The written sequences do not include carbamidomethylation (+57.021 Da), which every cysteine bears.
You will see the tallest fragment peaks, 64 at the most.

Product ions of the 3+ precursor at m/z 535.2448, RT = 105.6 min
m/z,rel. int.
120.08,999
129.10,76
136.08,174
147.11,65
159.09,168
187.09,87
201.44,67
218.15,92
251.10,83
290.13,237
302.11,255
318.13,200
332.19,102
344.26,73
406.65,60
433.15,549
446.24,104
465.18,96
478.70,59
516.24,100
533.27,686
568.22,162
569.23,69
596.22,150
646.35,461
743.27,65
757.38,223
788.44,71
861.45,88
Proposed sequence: MWDYFSQLSNNAK (confidence 0.99)
Chemical formula: C72H102N18O22S | Monoisotopic mass: 1602.7137 Da | Error: -0.7 ppm | Backbone bonds with an ion: 10 of 12 | Protein match: Apolipoprotein A-IV (APOA4, P06727) | Residues: 31-43 | Organism: Homo sapiens | Precursor neutral mass: 1602.713 Da | Order taken from the database: M1-W2, S6-Q7
Assignments:
120.08,F immonium
129.10,y1-H2O
136.08,Y immonium
147.11,y1
159.09,W immonium
218.15,y2
290.13,a2
302.11,int. WD
318.13,b2
332.19,y3
433.15,b3
446.24,y4
465.18,int. WDY
516.24,y5-NH3
533.27,y5
596.22,b4
646.35,y6
757.38,y7-NH3
861.45,y8

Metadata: organism=Homo sapiens. Conditioned media (48 h supplement-free culture or L-PRF), 3 kDa ultrafiltration, BCA assay, 10 µg protein trypsin digested; 0.5 µg peptides on Ultimate 3000 nano-LC with Orbitrap Exploris 480, label-free quantitation. Sample conditions: material: L-PRF conditioned medium; extract: conditioned medium, 3 kDa ultrafiltration. Protein cleavage by trypsin. Precursors were fragmented using HCD.